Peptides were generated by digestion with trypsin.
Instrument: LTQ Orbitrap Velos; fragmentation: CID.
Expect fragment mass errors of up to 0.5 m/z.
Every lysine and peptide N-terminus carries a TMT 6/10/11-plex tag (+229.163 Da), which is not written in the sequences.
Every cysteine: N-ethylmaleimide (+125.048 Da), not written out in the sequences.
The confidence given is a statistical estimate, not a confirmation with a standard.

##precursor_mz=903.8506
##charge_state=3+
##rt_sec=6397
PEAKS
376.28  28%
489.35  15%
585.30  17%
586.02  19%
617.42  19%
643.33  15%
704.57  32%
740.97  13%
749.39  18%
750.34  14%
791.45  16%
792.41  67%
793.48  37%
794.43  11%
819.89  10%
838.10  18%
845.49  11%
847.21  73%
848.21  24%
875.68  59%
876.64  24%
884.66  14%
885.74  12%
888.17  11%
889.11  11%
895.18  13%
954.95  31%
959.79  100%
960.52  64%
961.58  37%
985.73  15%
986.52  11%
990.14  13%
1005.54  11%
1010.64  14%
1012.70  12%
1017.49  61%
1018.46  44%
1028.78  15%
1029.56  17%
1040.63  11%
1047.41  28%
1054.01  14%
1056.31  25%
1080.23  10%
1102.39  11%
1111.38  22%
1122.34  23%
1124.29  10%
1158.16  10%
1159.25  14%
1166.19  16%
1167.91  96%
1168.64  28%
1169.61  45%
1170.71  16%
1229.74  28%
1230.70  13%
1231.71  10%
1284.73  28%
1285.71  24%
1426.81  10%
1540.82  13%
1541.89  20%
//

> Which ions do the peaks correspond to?
m/z 959.79: y16++
m/z 1167.91: b20++
m/z 847.21: y13++
m/z 792.41: b5
m/z 960.52: b7
m/z 1017.49: b8
m/z 875.68: y14++
m/z 1169.61: y8
m/z 1018.46: b8 isotope
m/z 793.48: b5 isotope
m/z 961.58: b7 isotope
m/z 704.57: b12-H2O++
m/z 376.28: y1
m/z 1284.73: y9
m/z 1285.71: y9 isotope
m/z 1111.38: b19++
m/z 617.42: y3
m/z 838.10: y13-H2O++
m/z 585.30: y8++
m/z 1170.71: y8 isotope
m/z 489.35: y2
m/z 740.97: y11-H2O++
m/z 1540.82: b13
m/z 845.49: y5
m/z 819.89: b14++

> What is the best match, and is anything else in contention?
LAQSYPAGPPTLDPINDLQLK (confidence 99%)